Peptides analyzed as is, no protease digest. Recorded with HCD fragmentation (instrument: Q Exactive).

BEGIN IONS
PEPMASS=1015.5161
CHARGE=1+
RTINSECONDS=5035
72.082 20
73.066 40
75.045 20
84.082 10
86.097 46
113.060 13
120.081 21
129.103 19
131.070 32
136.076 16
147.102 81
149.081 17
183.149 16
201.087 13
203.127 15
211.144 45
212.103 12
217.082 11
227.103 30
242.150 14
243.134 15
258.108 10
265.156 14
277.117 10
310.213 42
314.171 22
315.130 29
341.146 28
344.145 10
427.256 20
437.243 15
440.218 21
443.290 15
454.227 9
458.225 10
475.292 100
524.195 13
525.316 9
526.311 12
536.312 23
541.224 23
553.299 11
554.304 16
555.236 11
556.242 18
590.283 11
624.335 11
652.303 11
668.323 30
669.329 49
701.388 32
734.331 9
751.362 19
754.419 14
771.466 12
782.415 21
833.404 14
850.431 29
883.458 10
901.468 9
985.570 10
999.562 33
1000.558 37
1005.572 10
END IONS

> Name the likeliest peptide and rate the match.
AENPEPLVF
Certainty: fairly high, 90%

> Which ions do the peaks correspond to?
265.16 → y2
475.29 → y4
701.39 → y6
201.09 → b2
315.13 → b3
541.22 → b5
751.36 → b7
850.43 → b8
524.20 → b5-NH3
734.33 → b7-NH3
833.40 → b8-NH3
310.21 → int. PLV
341.15 → int. ENP
437.24 → int. PEPL
536.31 → int. PEPLV
72.08 → immonium V
86.10 → immonium L/I
120.08 → immonium F

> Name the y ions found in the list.
y2, y4 and y6.

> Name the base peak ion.
The signal at m/z 475.292 is annotated y4: the last 4 residues (PLVF), charge 1+.

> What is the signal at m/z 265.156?
You are looking at y2 at m/z 265.156, which corresponds to the last 2 residues (VF), charge 1+.

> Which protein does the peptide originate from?
Cadherin-17 (CDH17, Q12864), residues 533 to 541.